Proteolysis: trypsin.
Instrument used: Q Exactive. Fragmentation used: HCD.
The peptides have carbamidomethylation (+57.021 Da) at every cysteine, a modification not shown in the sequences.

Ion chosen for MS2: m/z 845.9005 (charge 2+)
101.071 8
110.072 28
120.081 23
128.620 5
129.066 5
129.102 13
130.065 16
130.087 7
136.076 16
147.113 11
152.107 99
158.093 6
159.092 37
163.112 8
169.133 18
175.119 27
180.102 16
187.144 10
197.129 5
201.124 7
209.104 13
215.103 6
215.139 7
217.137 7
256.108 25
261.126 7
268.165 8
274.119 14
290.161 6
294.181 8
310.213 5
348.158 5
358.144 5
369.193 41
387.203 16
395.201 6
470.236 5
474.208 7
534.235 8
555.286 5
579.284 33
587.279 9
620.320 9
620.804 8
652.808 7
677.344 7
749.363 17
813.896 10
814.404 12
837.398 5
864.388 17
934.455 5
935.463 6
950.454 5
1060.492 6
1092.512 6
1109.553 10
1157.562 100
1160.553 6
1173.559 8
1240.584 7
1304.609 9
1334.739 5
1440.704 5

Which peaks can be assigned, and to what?
175.119,y1
620.320,y5
749.363,y6
864.388,y7
1157.562,y9
579.284,y9^2
1304.609,y10
652.808,y10^2
274.119,b2
387.203,b3
534.235,b4
158.093,y1-NH3
620.804,y10-CH4SO^2
256.108,b2-H2O
369.193,b3-H2O
837.398,precursor-NH3^2
201.124,internal SL
261.126,internal LM(ox)
294.181,internal PK(cr)
348.158,internal SLM(ox)
159.092,immonium W

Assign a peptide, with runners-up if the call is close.
WSLM(ox)PK(cr)DESMNIR, probability 0.99

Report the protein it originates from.
NADH-quinone oxidoreductase subunit F (nuoF, P31979), residues 73 to 85.

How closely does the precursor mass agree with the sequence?
The mass error is +0.6 ppm, as the calculated m/z is 845.9000.